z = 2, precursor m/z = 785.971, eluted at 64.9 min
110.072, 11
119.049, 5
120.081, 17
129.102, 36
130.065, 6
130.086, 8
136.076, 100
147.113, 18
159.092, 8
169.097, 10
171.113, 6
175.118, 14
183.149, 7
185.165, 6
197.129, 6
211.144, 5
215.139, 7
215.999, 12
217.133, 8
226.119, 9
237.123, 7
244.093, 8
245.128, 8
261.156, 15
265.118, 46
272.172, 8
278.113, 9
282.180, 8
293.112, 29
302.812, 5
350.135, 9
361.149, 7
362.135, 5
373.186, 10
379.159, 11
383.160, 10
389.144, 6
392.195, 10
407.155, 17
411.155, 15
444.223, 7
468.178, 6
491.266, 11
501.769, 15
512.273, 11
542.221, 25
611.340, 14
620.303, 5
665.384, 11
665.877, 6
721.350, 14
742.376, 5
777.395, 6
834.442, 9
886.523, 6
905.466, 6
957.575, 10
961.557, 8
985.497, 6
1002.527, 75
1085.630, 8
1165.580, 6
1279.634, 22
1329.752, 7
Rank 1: KLPFQAVTAQLAGVK - strong, 90%
Mods: none | Chemical formula: C73H123N19O19 | Cleavages seen: 5 of 14 | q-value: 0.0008 | Protein: Tudor domain-containing protein 7 (Tdrd7, Q8K1H1) | Location: 1002-1016 | Order taken from the database: K1-L2, P3-F4, V7-V14
Fragment annotation: 120.081 [imm. F] | 129.102 [y1-H2O] | 130.086 [y1-NH3] | 147.113 [y1] | 665.384 [y13^2] | 886.523 [y9] | 957.575 [y10] | 1085.630 [y11] | 1329.752 [y13]
Probably mixed in: YEGGYPALTEVMNK [z=2] - 261.156 [y2] | 293.112 [b2] | 350.135 [b3] | 392.195 [y3] | 407.155 [b4] | 491.266 [y4] | 620.303 [y5] | 721.350 [y6] | 834.442 [y7] | 1002.527 [y9] | 1279.634 [y12]

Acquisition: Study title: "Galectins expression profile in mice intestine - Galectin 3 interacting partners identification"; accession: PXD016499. Sample from Mus musculus. Experimental condition: strain: C57BL/6; material: jejunum enterocytes. Protein cleavage by trypsin. Ion dissociation was performed by HCD.